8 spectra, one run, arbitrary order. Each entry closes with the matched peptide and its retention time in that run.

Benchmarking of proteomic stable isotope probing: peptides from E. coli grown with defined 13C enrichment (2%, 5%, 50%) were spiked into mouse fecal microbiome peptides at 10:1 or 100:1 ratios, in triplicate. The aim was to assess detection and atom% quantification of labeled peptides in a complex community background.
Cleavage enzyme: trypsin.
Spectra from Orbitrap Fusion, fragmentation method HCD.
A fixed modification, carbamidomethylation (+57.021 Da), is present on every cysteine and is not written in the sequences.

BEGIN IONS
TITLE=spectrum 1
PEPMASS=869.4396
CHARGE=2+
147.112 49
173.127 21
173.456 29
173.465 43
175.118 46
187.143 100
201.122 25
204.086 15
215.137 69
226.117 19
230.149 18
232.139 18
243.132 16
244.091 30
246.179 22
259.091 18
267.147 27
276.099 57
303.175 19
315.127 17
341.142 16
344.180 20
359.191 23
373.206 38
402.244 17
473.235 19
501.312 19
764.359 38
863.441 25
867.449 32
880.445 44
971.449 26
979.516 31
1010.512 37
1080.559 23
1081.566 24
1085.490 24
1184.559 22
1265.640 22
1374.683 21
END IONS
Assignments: y1 = 175.118, a2 = 187.143, b2 = 215.137, y2 = 303.175, int. EGQ = 315.127, b3 = 344.180, y3 = 402.244, y4 = 501.312, y7 = 880.445, y8 = 979.516, y9 = 1080.559, y9 M+1 = 1081.566, y11 = 1265.640
Proposed sequence: TLEEGQTVTYDVVQR
Match probability: 0.99
RT: 37.3 min

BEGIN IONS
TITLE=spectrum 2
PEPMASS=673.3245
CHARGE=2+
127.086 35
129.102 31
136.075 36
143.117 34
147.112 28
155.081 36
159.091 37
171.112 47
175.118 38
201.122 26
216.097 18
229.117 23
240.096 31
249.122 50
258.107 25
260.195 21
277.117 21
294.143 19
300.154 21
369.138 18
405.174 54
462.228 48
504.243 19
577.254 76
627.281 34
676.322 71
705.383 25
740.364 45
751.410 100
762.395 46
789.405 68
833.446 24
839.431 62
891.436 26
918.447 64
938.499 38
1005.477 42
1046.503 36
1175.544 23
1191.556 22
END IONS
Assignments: a2 = 127.086, y1-18 = 129.102, y1 = 147.112, b2 = 155.081, imm(W) = 159.091, y2 = 260.195, y7 = 762.395, y8 = 891.436, y9 = 1005.477, y10 = 1191.556
Proposed sequence: GPWNEGESTQLK
Match probability: 0.99
RT: 25.7 min

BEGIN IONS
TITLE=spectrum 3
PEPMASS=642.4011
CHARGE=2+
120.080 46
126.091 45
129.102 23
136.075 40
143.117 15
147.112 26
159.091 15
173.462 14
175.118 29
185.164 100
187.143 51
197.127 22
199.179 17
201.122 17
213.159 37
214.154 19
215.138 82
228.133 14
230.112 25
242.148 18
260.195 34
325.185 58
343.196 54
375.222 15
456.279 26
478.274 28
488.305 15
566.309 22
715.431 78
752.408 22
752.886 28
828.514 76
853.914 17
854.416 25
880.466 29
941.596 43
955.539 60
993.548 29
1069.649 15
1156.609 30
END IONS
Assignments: y1-18 = 129.102, y1 = 147.112, int. VL-28 = 185.164, a2 = 187.143, b2-18 = 197.127, int. VL = 213.159, int. QI-28 = 214.154, b2 = 215.138, int. GAV = 228.133, int. TQ = 230.112, int. QI = 242.148, y2 = 260.195, b3-18 = 325.185, b3 = 343.196, y3 = 375.222, b4 = 456.279, y4 = 488.305, y7 = 715.431, y8 = 828.514, y9 = 941.596, y10 = 1069.649
Proposed sequence: ITQIIGAVLDIK
Match probability: 0.99
RT: 68.3 min

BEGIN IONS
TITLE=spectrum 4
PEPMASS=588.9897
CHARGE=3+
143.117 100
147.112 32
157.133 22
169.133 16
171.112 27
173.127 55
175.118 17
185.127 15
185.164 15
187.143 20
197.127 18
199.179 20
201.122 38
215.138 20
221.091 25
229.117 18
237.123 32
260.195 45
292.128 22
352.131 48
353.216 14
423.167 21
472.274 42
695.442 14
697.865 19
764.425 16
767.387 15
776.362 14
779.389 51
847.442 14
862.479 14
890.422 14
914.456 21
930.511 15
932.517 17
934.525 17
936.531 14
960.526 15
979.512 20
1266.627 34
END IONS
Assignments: a2 = 143.117, y1 = 147.112, b2 = 171.112, y2 = 260.195, b4-18 = 353.216, y4 = 472.274, b7 = 695.442, y12^2+ = 697.865, y7 = 779.389, y8-17 = 890.422, y11 = 1266.627
Proposed sequence: GITVKPVYQGSYPDLK
Match probability: 0.99
RT: 41.0 min

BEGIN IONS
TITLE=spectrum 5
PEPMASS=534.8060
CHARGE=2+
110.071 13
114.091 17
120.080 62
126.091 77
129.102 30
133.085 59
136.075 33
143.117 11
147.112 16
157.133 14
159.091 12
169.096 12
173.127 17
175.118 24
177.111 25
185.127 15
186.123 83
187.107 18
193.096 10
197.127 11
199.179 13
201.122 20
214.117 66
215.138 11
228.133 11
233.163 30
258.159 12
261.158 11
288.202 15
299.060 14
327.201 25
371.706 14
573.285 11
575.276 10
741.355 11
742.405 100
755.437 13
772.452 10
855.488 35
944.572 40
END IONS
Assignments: y1 = 175.118, a2 = 186.123, b2 = 214.117, y2 = 288.202, b3 = 327.201, y6^2+ = 371.706, y6 = 742.405, y7 = 855.488
Proposed sequence: NVLPIDELR
Match probability: 0.98
RT: 46.4 min

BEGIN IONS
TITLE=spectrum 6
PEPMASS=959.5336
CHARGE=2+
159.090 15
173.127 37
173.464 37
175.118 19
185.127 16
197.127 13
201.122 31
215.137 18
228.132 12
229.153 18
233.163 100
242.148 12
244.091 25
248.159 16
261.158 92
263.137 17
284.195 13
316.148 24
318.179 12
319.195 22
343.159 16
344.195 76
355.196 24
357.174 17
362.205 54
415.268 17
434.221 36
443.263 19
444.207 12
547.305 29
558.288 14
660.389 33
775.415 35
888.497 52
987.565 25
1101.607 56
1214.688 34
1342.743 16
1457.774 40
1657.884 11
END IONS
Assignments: int. TV-28 = 173.127, int. LT-18 = 197.127, int. TV = 201.122, int. LT = 215.137, int. LN = 228.132, a2 = 233.163, int. QL = 242.148, int. DQ = 244.091, y2 = 248.159, b2 = 261.158, int. TVD = 316.148, y3 = 319.195, int. VDQ = 343.159, b3-18 = 344.195, int. DQL = 357.174, b3 = 362.205, y4 = 434.221, b4-18 = 443.263, int. TVDQ = 444.207, y5 = 547.305, b5-18 = 558.288, y6 = 660.389, y7 = 775.415, y8 = 888.497, y9 = 987.565, y10 = 1101.607, y11 = 1214.688, y12 = 1342.743, y13 = 1457.774, y15 = 1657.884
Proposed sequence: FLTVDQLNVLDLLDATK
Match probability: 0.99
RT: 79.5 min

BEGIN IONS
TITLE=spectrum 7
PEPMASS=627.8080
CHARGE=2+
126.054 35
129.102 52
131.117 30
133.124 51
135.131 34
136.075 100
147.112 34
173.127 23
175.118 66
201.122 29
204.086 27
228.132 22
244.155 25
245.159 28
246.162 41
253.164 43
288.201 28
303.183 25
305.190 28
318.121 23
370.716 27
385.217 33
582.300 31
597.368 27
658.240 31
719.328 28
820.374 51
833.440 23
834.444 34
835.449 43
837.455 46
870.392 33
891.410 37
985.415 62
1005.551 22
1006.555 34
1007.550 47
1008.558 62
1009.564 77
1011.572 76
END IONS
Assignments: imm(Y) = 136.075, a2 = 173.127, y1 = 175.118, b2 = 201.122, y2 = 288.201, y3-17 = 385.217, y6 = 719.328, y7 = 820.374, y8 = 891.410
Proposed sequence: LSYATSDDNLR
Match probability: 0.90
RT: 21.5 min

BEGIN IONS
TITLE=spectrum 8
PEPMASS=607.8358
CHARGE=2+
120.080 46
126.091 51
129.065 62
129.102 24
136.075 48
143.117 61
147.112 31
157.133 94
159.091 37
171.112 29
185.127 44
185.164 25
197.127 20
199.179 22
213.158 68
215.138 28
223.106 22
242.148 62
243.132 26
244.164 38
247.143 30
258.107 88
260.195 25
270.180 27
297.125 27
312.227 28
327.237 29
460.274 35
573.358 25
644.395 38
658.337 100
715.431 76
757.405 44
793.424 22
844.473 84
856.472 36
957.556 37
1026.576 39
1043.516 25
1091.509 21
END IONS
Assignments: b2 = 129.065, y1-18 = 129.102, y1 = 147.112, b3 = 258.107, y2 = 260.195, y4 = 460.274, y5 = 573.358, y6 = 644.395, y7 = 715.431, y8 = 844.473, y9 = 957.556
Proposed sequence: GAELEAAIAELK
Match probability: 0.99
RT: 56.0 min